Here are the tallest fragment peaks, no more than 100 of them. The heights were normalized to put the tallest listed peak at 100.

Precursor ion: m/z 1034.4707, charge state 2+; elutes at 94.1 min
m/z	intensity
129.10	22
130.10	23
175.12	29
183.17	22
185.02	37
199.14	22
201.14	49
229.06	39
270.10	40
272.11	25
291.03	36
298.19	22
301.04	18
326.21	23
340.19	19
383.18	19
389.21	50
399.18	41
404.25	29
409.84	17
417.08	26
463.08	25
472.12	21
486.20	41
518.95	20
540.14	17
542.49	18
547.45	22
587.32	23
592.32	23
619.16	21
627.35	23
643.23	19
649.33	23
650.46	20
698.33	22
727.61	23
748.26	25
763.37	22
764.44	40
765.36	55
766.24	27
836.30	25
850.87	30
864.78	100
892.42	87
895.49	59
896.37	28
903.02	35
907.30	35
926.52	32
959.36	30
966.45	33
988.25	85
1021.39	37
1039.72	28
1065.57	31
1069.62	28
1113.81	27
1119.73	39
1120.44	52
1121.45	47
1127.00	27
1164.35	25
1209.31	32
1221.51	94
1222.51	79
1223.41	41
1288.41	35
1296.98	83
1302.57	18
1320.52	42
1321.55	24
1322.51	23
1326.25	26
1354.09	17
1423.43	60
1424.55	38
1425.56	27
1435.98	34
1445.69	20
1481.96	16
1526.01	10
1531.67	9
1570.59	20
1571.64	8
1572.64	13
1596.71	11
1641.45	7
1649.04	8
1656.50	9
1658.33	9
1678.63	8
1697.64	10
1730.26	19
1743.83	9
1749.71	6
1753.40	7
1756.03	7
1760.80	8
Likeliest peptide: DIGPDFCVTEVENGGMLGSK, 0.99
Calculated mass: 2066.9289 Da | Precursor mass error: -1.0 ppm | Matched intensity: 28% | Bonds covered: 13 of 19 | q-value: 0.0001 | Measured neutral mass: 2066.927 Da | Order not shown by the fragments: D1-I2, G3-P4, E10-V11, G15-M16, G18-K20
Fragment ions: 291.03: y3; 404.25: y4; 592.32: y6; 649.33: y7; 763.37: y8; 892.42: y9; 1120.44: y11; 1221.51: y12; 1320.52: y13; 1423.43: y14; 1570.59: y15; 229.06: b2; 383.18: b4; 748.26: b7; 129.10: y1-H2O; 130.10: y1-NH3; 1302.57: y13-H2O; 201.14: a2; 1749.71: a17; 1222.51: y12 M+1; 1321.55: y13 M+1; 1424.55: y14 M+1; 1571.64: y15 M+1

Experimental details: The sample is from Xenopus laevis. The digest was prepared with trypsin. For these measurements the instrument was Orbitrap Fusion and fragmentation was done by HCD. Fragments were measured at unit resolution, so match them within 0.5 m/z.